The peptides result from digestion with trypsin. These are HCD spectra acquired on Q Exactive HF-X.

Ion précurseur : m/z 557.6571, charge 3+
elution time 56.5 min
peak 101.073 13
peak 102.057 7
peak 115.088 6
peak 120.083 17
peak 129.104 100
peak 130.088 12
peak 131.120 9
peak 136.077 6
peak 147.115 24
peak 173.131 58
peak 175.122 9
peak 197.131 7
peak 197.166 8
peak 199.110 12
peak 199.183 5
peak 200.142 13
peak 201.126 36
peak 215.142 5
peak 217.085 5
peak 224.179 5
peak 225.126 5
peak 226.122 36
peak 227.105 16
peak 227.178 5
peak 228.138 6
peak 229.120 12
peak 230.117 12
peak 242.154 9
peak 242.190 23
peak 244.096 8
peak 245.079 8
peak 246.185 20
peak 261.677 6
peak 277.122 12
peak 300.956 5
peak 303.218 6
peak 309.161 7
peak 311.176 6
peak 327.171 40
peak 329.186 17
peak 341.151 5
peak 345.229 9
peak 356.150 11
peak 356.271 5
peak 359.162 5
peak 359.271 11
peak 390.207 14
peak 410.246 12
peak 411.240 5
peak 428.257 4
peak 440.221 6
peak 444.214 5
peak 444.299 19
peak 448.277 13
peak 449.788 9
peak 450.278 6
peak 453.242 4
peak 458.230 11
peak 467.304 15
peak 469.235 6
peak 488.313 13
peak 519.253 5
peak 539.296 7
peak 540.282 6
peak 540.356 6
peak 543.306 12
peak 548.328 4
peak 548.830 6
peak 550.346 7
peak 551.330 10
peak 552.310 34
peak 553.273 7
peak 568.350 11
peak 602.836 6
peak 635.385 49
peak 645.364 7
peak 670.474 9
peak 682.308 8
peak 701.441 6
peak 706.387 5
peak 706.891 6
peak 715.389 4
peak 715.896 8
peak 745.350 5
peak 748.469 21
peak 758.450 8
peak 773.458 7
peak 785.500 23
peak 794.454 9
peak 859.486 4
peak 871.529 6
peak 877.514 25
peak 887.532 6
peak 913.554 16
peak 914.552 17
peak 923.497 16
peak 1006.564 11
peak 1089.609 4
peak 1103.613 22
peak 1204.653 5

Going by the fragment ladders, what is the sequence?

At charge 3+, a precursor m/z of 557.6571 gives a neutral mass of 1669.949 Da.

The y ladder begins at 19.018 (water plus a proton) and is read from the C-terminus:
y1 147.115: +128.097 = K
y2 246.185: +99.070 = V
y3 359.271: +113.086 = L/I
y4 488.313: +129.042 = E
y5 635.385: +147.072 = F
y6 748.469: +113.084 = L/I
y7 877.514: +129.045 = E
y8 1006.564: +129.050 = E
y9 1103.613: +97.049 = P
y10 1204.653: +101.040 = T
From the final y ion to the full peptide (MH+): 466.30 = residues left unassigned

b series | from N-terminus | start H+ (1.007):
b2 242.190: +241.183 = a mass that would fit K + L/I
b4 467.304: +225.114 = a mass that would fit P + Q
b5 568.350: +101.046 = T
b7 794.454: +226.104 = a mass that would fit E + P
b8 923.497: +129.043 = E

Result: [gap 241.183][gap 225.114]TPEELFELVK, incomplete where a mass is shown. L = Leu or Ile.

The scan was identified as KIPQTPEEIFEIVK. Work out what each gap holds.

Gap 241.183 -> KI (241.179)
Gap 225.114 -> PQ (225.111)
Peptide mass: 1669.929 Da (calculated).

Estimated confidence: very strong, 99%
Peak identities: y1-H2O at 129.104, y5 at 635.385, int. PQT at 327.171, y9(2+) at 552.310, y7 at 877.514, y1 at 147.115, b2 at 242.190, y9 at 1103.613, y6 at 748.469, y2 at 246.185, immonium F at 120.083, b8 at 923.497, b4 at 467.304, int. EIF at 390.207, y4 at 488.313, immonium Q at 101.073, y9-H2O(2+) at 543.306, y1-NH3 at 130.088, int. PEE at 356.150, y8 at 1006.564, y3 at 359.271, b5 at 568.350, b5-NH3 at 551.330, b7 at 794.454, int. PQT-H2O at 309.161, int. PQTPE at 553.273, b5-H2O at 550.346, immonium E at 102.057, b4-NH3 at 450.278, a5 at 540.356, y10(2+) at 602.836, y12-H2O(2+) 13C at 706.891, int. PEEI at 469.235, int. PEEIFE at 745.350, int. EEIF at 519.253, b2-H2O at 224.179, y10 at 1204.653, y12-H2O(2+) at 706.387, y12(2+) at 715.389, b8-H2O(2+) at 453.242